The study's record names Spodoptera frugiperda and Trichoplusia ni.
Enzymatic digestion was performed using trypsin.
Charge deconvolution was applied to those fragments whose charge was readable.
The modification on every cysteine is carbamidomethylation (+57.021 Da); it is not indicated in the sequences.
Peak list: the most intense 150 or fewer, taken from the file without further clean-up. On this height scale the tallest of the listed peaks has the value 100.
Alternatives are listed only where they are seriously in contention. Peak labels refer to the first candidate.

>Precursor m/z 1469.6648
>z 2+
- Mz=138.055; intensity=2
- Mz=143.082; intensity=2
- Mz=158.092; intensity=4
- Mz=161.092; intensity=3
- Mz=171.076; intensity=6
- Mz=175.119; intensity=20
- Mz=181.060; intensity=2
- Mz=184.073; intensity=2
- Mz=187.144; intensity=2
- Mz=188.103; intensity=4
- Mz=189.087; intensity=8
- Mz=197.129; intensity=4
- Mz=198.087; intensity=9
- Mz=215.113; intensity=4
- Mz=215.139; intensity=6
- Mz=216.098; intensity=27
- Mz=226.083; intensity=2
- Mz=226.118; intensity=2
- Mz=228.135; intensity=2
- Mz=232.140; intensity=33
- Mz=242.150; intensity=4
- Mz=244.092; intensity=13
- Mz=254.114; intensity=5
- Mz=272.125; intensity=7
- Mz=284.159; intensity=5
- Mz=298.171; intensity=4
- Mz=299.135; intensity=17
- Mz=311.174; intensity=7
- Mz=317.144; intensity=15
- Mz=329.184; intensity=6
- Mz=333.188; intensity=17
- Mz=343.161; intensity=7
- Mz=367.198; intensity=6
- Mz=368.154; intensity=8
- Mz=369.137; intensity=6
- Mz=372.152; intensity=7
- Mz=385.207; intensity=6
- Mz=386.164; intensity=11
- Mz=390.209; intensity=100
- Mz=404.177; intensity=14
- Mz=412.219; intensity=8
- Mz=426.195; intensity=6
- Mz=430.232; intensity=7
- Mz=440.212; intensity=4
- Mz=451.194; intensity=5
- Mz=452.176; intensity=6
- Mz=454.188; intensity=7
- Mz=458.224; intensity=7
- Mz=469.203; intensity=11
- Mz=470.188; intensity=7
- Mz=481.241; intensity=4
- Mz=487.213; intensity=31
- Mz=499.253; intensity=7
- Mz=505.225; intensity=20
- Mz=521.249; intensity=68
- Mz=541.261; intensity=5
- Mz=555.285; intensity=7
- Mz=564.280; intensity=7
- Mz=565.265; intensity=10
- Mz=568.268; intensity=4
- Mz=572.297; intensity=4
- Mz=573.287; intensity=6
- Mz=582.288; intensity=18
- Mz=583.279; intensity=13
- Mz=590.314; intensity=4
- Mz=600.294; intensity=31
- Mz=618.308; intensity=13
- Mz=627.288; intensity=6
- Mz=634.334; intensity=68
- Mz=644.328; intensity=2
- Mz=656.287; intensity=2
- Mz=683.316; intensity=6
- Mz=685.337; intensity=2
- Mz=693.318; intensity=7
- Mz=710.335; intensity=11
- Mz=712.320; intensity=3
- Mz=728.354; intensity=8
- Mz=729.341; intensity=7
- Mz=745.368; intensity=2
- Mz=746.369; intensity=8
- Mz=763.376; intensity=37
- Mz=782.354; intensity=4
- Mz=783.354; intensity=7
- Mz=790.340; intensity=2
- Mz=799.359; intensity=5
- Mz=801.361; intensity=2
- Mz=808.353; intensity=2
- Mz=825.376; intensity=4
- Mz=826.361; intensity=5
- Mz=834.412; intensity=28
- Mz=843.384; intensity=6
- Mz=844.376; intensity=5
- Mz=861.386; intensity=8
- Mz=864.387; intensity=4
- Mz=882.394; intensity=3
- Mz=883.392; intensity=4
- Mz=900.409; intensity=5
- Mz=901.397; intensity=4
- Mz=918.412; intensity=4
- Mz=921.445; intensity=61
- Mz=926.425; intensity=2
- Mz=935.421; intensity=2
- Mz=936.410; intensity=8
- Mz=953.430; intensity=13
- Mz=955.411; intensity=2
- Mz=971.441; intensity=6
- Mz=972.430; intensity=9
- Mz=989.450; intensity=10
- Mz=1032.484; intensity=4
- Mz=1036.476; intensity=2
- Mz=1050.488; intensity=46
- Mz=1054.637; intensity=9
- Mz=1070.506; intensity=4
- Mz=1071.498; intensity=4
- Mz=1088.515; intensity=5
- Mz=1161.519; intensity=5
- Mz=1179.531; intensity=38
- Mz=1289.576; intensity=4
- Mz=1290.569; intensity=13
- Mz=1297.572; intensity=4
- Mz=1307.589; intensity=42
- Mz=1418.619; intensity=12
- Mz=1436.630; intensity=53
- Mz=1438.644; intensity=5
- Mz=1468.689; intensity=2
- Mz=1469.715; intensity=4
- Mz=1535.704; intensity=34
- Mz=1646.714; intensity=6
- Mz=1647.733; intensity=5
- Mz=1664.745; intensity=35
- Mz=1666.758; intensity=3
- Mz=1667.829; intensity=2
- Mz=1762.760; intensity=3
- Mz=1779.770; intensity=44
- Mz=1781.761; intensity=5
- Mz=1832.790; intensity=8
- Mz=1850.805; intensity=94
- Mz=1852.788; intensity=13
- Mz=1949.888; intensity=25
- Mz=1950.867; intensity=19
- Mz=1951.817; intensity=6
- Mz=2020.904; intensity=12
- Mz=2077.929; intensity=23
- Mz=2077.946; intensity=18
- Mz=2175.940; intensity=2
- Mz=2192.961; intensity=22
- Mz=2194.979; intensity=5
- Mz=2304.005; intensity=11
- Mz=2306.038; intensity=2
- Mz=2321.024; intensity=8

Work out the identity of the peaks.
175.119 [y(1)]; 232.140 [y(2)]; 333.188 [y(3)]; 390.209 [y(4)]; 521.249 [y(5)]; 634.334 [y(6)]; 763.376 [y(7)]; 834.412 [y(8)]; 921.445 [y(9)]; 1050.488 [y(10)]; 1179.531 [y(11)]; 1307.589 [y(12)]; 1436.630 [y(13)]; 1535.704 [y(14)]; 1664.745 [y(15)]; 1779.770 [y(16)]; 1850.805 [y(17)]; 1949.888 [y(18)]; 2020.904 [y(19)]; 2077.929 [y(20)]; 2192.961 [y(21)]; 2321.024 [y(22)]; 189.087 [b(2)]; 404.177 [b(4)]; 505.225 [b(5)]; 618.308 [b(6)]; 746.369 [b(7)]; 861.386 [b(8)]; 918.412 [b(9)]; 989.450 [b(10)]; 1088.515 [b(11)]; 2175.940 [b(21)]; 158.092 [y(1)-NH3]; 215.113 [y(2)-NH3]; 745.368 [y(7)-H2O]; 1032.484 [y(10)-H2O]; 1161.519 [y(11)-H2O]; 1289.576 [y(12)-H2O]; 1290.569 [y(12)-NH3]; 1418.619 [y(13)-H2O]; 1832.790 [y(17)-H2O]; 2304.005 [y(22)-NH3]; 171.076 [b(2)-H2O]; 272.125 [b(3)-H2O]; 386.164 [b(4)-H2O]; 487.213 [b(5)-H2O]; 600.294 [b(6)-H2O]; 728.354 [b(7)-H2O]; 729.341 [b(7)-NH3]; 843.384 [b(8)-H2O]; 900.409 [b(9)-H2O]; 901.397 [b(9)-NH3]; 971.441 [b(10)-H2O]; 972.430 [b(10)-NH3]; 1070.506 [b(11)-H2O]; 161.092 [a(2)]; 590.314 [a(6)]; 187.144 [int TL-CO]; 188.103 [int TN-CO]; 197.129 [int TL-H2O]; 198.087 [int TN-H2O]; 215.139 [int TL]; 216.098 [int TN]; 228.135 [int GAV]; 242.150 [int LQ]; 244.092 [int QD]; 299.135 [int TNT-H2O]; 311.174 [int NTL-H2O]; 317.144 [int TNT]; 329.184 [int NTL]; 343.161 [int DGAV]; 372.152 [int QDGA]; 430.232 [int TNTL]; 458.224 [int TLQD]

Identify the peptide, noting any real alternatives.
TSTNTLQDGAVADEVEQEESAELMGTGR
Confidence: confident